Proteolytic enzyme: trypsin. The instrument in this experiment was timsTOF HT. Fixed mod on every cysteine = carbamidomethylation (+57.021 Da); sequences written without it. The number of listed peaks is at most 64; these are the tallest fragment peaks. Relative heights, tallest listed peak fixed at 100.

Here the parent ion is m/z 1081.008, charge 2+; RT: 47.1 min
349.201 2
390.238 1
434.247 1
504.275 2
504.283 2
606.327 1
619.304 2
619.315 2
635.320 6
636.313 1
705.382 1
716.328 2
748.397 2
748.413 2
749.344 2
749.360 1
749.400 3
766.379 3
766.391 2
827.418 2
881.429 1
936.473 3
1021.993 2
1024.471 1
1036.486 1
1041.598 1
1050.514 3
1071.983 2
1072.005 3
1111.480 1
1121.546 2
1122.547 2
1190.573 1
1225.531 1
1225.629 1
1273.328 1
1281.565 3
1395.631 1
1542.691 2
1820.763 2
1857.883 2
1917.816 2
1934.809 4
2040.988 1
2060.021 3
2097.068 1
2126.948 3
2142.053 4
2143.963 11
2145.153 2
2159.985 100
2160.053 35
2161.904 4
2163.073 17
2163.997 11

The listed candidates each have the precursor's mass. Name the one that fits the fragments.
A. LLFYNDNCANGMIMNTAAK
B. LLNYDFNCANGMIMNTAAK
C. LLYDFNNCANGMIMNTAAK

Selected: B, LLNYDFNCANGMIMNTAAK. Compare the matched b and y ions: 14 for A, 18 for B and 14 for C.

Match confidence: near certain, 99%
Marked peaks: y6 (635.32), y17 (1934.81), y12 (1281.57), y10 (1050.51), b6 (766.38), y9 (936.47), y7 (748.40), y5 (504.28), y17-NH3 (1917.82), b5 (619.30), y11 M+1 (1122.55), y16 (1820.76), y11 (1121.55), y14 (1542.69), b4 (504.28), prec-H2O²⁺ (1071.98), b6-NH3 (749.34), y18²⁺ (1024.47), b10 (1225.53), y4 (390.24), b9 (1111.48), y13 (1395.63)